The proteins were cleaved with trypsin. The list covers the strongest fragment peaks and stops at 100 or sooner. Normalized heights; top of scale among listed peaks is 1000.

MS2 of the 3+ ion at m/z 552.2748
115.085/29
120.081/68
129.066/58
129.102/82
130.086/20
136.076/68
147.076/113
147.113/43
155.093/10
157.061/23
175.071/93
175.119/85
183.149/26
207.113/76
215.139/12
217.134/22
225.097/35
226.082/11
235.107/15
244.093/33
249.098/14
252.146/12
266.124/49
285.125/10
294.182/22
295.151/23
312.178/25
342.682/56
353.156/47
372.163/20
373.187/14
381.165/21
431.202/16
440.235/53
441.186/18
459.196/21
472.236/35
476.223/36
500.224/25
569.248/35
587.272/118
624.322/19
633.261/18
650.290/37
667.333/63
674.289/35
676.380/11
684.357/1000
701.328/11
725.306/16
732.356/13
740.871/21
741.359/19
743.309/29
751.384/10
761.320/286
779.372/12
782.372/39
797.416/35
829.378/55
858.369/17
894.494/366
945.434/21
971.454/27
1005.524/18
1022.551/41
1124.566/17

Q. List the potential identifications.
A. SSSFSHQPLPFQHR (confidence 99%)

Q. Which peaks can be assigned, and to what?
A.
y1 175.119
y2 312.178
y3 440.235
y5 684.357
y5++ 342.682
y7 894.494
y8 1022.551
y12++ 740.871
b2 175.071
b6 633.261
b7 761.320
b7++ 381.165
b8 858.369
b9 971.454
y2-NH3 295.151
y5-NH3 667.333
y8-NH3 1005.524
y12-NH3++ 732.356
b2-H2O 157.061
b3-H2O 244.093
b7-H2O 743.309
b7-H2O++ 372.163
a2 147.076
internal SF-CO 207.113
internal SH 225.097
internal SF 235.107
internal HQ 266.124
internal SHQ 353.156
internal PFQ 373.187
internal SFSH 459.196
internal FSHQ 500.224
F immonium 120.081

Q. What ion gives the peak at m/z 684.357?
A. m/z 684.357, ion y5, the last 5 residues (PFQHR), charge 1+.

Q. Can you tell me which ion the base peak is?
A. m/z 684.357 is assigned as y5, that is, the last 5 residues (PFQHR), charge 1+.